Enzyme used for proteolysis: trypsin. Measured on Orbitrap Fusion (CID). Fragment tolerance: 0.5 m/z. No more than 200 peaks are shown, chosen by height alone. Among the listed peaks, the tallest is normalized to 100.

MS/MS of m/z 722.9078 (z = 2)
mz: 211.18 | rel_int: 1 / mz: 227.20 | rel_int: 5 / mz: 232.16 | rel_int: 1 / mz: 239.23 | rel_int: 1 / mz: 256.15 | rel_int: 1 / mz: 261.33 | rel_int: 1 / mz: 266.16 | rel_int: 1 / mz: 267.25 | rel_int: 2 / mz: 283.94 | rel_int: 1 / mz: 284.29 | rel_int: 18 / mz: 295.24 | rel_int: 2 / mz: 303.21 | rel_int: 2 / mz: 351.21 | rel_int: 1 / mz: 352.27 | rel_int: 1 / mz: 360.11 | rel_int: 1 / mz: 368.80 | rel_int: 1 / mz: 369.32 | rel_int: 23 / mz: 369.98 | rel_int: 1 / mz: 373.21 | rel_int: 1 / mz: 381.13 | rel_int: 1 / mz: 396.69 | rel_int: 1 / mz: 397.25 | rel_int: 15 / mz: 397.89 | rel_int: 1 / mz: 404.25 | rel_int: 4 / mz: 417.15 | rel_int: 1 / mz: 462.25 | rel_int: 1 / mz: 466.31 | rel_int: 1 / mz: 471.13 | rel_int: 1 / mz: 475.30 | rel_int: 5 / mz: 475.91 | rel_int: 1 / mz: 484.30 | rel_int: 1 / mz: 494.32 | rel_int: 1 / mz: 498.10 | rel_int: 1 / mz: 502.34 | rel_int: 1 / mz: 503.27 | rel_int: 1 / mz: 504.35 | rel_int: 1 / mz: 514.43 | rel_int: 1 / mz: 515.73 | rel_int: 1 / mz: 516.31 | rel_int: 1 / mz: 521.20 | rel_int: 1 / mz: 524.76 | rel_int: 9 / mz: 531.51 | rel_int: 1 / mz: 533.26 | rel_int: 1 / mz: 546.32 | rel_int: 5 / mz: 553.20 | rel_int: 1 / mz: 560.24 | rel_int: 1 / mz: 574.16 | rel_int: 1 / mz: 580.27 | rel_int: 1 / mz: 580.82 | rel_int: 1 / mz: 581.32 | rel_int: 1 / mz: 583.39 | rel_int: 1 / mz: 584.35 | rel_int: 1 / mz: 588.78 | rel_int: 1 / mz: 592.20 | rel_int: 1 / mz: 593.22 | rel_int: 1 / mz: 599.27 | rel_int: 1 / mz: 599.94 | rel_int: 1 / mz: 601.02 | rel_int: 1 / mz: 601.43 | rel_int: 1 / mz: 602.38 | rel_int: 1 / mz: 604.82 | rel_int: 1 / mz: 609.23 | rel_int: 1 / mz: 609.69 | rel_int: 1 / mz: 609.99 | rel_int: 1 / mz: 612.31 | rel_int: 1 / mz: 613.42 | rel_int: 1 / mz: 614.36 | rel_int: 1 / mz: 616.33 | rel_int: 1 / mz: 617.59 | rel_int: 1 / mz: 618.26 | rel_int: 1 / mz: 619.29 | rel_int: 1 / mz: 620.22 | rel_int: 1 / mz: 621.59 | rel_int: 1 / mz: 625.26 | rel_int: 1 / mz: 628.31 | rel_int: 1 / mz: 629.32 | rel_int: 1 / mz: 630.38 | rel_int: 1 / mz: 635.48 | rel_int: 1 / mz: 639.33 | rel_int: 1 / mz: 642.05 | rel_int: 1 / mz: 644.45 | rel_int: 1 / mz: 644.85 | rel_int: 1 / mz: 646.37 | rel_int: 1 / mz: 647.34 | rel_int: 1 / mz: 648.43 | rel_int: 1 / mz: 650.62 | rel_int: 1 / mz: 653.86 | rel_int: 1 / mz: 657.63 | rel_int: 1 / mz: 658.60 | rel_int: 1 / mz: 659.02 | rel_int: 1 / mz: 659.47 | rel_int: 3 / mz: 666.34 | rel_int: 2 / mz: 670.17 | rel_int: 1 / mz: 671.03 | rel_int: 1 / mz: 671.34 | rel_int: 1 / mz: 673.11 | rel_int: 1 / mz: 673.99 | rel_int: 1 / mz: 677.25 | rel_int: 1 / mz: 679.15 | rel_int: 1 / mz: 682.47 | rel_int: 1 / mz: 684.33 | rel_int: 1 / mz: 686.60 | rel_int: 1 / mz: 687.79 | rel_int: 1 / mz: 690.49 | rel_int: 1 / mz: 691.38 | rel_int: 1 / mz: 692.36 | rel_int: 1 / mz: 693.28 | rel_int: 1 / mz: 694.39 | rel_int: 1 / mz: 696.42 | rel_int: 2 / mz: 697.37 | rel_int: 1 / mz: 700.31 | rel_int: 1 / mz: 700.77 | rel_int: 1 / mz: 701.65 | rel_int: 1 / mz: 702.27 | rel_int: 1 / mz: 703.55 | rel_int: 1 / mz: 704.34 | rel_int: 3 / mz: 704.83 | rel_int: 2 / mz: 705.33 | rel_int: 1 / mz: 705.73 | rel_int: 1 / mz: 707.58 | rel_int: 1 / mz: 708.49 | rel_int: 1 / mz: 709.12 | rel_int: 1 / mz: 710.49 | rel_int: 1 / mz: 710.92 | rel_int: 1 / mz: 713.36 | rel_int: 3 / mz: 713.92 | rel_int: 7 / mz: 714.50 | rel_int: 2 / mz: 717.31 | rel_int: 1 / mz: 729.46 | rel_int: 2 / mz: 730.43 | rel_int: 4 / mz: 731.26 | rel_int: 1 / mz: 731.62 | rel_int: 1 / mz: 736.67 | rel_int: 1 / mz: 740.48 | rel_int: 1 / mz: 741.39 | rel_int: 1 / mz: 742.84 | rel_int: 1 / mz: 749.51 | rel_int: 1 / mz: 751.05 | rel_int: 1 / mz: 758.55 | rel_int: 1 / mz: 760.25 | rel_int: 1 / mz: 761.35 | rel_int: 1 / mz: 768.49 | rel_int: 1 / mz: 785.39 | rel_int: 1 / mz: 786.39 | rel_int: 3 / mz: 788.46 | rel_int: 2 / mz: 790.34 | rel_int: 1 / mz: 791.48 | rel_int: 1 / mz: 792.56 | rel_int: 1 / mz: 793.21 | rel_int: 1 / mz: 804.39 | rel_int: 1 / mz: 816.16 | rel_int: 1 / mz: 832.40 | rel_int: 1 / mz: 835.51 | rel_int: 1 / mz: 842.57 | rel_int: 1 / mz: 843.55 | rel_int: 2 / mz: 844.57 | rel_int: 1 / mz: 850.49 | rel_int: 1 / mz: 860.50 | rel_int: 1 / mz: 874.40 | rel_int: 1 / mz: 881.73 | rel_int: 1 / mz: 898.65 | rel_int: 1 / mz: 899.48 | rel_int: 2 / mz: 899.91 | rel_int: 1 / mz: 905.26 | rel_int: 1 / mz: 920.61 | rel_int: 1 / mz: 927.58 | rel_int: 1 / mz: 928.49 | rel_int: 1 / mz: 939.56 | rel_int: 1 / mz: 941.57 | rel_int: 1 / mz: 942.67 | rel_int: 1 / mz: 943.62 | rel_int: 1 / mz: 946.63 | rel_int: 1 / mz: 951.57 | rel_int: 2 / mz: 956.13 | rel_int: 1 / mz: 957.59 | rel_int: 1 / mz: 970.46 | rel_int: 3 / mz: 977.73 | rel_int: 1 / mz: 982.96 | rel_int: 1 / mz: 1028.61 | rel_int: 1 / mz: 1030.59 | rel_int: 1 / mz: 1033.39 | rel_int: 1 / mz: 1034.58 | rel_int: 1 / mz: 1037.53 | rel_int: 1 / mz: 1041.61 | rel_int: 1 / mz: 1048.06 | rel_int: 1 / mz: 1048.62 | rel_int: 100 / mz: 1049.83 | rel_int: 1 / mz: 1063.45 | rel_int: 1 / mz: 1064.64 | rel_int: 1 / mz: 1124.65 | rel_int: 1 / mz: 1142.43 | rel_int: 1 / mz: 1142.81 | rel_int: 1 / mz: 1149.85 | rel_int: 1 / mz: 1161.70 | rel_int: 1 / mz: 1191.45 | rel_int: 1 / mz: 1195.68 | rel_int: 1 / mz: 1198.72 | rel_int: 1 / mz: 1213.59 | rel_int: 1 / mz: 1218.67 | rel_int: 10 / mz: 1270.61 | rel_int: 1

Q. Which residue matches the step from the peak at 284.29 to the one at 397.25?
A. The step is 112.96; leucine or isoleucine (L/I) has residue mass 113.08 and matches it.

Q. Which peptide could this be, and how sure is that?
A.
1) LLGLPYELAATAGR	confident

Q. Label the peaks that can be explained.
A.
y3: 303.21
y4: 404.25
y5: 475.30
y6: 546.32
y7: 659.47
y10: 1048.62
y10++: 524.76
y12: 1218.67
b2: 227.20
b3: 284.29
b4: 397.25
b7: 786.39
b9: 970.46
a4: 369.32
prec-H2O++: 713.92

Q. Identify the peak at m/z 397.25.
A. At m/z 397.25: b4, corresponding to the first 4 residues (LLGL), charge 1+.